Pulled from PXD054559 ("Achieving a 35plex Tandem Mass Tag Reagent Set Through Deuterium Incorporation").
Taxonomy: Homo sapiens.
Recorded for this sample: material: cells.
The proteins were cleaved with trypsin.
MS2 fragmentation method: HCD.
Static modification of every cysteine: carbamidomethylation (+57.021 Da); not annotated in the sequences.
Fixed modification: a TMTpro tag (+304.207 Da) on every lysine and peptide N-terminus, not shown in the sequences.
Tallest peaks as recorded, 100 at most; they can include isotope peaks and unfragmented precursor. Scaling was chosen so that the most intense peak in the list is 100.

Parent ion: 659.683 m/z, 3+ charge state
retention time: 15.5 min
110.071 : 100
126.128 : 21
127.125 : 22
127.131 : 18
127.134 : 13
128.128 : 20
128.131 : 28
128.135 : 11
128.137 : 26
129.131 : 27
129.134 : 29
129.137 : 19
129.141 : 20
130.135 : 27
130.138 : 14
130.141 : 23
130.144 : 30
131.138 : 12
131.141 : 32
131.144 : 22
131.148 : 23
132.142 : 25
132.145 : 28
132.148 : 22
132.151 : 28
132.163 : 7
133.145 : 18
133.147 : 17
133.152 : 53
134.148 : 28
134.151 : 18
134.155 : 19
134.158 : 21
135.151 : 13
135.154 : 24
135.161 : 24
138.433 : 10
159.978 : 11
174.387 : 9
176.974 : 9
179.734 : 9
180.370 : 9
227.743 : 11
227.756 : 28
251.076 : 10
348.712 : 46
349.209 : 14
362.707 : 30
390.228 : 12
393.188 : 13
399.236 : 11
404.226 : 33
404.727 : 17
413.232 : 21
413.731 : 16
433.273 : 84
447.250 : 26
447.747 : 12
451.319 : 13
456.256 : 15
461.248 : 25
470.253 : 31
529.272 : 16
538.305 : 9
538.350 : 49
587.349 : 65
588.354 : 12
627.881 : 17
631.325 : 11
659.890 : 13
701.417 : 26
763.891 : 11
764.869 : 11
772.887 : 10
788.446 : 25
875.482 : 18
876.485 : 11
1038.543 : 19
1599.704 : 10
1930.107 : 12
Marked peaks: 451.319 is y1, 538.350 is y2, 701.417 is y3, 788.446 is y4, 875.482 is y5, 1038.543 is y6, 772.887 is y11^2, 433.273 is b1, 587.349 is b3, 362.707 is b4^2, 413.232 is b5^2, 470.253 is b6^2, 763.891 is y11-H2O^2, 404.226 is b5-H2O^2, 461.248 is b6-H2O^2, 393.188 is int(PGHT), 110.071 is imm. H, 126.128 is tag reporter, 127.125 is tag reporter, 127.131 is tag reporter, 127.134 is tag reporter, 128.128 is tag reporter, 128.131 is tag reporter, 128.135 is tag reporter, 128.137 is tag reporter, 129.131 is tag reporter, 129.134 is tag reporter, 129.137 is tag reporter, 129.141 is tag reporter, 130.135 is tag reporter, 130.138 is tag reporter, 130.141 is tag reporter, 130.144 is tag reporter, 131.138 is tag reporter, 131.141 is tag reporter, 131.144 is tag reporter, 131.148 is tag reporter, 132.142 is tag reporter, 132.145 is tag reporter, 132.148 is tag reporter, 132.151 is tag reporter, 133.145 is tag reporter, 133.147 is tag reporter, 133.152 is tag reporter, 134.148 is tag reporter, 134.151 is tag reporter, 134.155 is tag reporter, 134.158 is tag reporter, 135.151 is tag reporter, 135.154 is tag reporter, 135.161 is tag reporter, 404.727 is b5-H2O^2+i, 413.731 is b5^2+i, 588.354 is b3+i, 876.485 is y5+i
Peptide call: QPGHTNYSSYSK (firm, 99%)
Chemical formula: C75[13C]14H135N19[15N]4O27 | Calculated mass: 1976.0249 Da | Matched intensity: 80% | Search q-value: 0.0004 | Protein: Retinoic acid-induced protein 1 (RAI1, Q7Z5J4) | Location: 1525-1536 | Observed mass: 1976.027 Da | Order taken from the database: P2-G3